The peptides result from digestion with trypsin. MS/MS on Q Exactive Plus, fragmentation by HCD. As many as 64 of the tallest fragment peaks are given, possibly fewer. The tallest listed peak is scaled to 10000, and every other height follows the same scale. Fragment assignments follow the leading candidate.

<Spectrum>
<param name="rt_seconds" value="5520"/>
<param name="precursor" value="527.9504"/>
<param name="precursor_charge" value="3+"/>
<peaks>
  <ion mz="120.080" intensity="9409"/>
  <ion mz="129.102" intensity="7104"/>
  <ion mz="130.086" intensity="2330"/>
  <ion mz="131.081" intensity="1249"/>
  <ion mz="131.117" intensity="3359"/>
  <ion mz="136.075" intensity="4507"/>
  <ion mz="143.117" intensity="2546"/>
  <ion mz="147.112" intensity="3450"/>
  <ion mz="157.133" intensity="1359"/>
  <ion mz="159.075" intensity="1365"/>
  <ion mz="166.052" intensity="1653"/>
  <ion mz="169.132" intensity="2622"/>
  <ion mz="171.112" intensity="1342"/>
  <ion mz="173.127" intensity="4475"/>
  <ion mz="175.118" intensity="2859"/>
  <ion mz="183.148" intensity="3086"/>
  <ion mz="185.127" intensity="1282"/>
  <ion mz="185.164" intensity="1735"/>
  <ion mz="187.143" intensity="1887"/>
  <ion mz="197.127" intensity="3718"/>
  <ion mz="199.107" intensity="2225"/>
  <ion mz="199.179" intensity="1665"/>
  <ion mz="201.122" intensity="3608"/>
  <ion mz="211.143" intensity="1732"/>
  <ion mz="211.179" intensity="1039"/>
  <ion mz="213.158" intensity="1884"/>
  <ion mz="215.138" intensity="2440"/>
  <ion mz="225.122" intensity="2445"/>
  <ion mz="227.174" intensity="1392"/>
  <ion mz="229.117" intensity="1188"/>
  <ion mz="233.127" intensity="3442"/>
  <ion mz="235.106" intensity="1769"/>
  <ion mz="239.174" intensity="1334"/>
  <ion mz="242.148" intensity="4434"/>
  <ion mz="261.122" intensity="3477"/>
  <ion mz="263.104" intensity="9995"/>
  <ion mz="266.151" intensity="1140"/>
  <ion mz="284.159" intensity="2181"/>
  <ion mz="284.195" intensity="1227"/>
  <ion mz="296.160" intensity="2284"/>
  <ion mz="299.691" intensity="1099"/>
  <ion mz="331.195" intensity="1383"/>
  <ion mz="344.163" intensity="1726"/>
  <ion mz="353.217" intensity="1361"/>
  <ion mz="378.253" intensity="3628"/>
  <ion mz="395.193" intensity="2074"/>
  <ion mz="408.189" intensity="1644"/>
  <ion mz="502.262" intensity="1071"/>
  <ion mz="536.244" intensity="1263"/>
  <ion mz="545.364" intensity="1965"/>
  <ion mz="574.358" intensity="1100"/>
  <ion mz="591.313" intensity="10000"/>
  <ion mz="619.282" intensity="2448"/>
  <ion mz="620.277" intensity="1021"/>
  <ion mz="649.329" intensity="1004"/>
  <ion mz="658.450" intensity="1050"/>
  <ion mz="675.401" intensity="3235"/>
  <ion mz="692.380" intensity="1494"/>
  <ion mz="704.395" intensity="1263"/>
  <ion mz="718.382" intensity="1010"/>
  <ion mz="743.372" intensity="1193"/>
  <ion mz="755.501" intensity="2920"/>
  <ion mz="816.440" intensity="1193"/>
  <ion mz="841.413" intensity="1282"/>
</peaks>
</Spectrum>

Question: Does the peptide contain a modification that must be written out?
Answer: Yes, report oxidation on M11.

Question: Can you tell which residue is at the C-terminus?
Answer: Lysine (K).

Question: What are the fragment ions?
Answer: {"120.080": "imm(F)", "129.102": "y1-18", "130.086": "y1-17", "136.075": "imm(Y)", "147.112": "y1", "225.122": "b2-17", "242.148": "b2", "296.160": "y5(2+)", "331.195": "y3-64", "344.163": "internal PVM[+15.9949]", "395.193": "y3", "408.189": "internal PYF", "502.262": "b4", "536.244": "internal QPYF", "591.313": "y5", "649.329": "b5", "704.395": "y6"}

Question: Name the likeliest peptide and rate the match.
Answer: {"LQPYFQTLPVM[+15.9949]TK": 0.99}

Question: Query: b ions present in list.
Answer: b2, b4 and b5.

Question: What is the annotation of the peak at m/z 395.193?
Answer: m/z 395.193 represents y3, namely the last 3 residues (MTK), charge 1+.

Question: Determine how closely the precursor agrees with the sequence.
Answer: Using the theoretical m/z of 527.9497, one obtains an error of +1.3 ppm.